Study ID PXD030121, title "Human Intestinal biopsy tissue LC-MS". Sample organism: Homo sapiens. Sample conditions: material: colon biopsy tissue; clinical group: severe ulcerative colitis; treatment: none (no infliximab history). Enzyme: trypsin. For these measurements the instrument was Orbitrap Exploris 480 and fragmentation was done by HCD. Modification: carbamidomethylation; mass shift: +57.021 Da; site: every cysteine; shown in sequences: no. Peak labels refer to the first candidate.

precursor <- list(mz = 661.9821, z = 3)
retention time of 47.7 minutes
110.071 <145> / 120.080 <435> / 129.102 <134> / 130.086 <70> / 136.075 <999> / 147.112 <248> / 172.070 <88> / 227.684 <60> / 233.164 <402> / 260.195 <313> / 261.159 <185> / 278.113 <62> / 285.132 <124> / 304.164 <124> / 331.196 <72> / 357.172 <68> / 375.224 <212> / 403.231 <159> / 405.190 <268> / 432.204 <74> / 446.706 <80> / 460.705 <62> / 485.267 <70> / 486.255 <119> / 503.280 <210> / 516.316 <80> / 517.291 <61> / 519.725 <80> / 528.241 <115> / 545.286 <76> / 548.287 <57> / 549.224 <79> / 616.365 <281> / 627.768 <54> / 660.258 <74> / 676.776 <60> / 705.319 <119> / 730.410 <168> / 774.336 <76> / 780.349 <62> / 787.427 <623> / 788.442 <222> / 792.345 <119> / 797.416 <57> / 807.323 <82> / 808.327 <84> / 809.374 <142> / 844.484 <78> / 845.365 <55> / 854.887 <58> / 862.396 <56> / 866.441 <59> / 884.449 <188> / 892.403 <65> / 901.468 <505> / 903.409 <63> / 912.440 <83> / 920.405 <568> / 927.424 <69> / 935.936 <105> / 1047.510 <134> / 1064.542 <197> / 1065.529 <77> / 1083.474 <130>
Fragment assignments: 110.071: immonium H, 120.080: immonium F, 129.102: y1-H2O, 130.086: y1-NH3, 136.075: immonium Y, 147.112: y1, 172.070: int. NG, 233.164: a2, 260.195: y2, 261.159: b2, 278.113: int. YN, 285.132: int. FH, 375.224: y3, 432.204: int. FFH, 460.705: b7^2, 485.267: y4-H2O, 486.255: y4-NH3, 503.280: y4, 517.291: a4, 545.286: b4, 616.365: y5, 627.768: b10^2, 705.319: b5, 730.410: y6, 774.336: b6-H2O, 780.349: y13-NH3^2, 787.427: y7, 792.345: b6, 862.396: y14^2, 884.449: y8-NH3, 901.468: y8, 920.405: b7, 927.424: y15-NH3^2, 935.936: y15^2, 1047.510: y9-NH3, 1064.542: y9, 1083.474: b8
Top hit: LFFHCSQYNGNLQDLK
Confidence: confident, 99%
Other candidates: none
Bond coverage: 14 of 15
Source protein: Cold shock domain-containing protein E1 (CSDE1, O75534)
Measured neutral mass: 1982.924 Da
Order taken from the database: F3-H4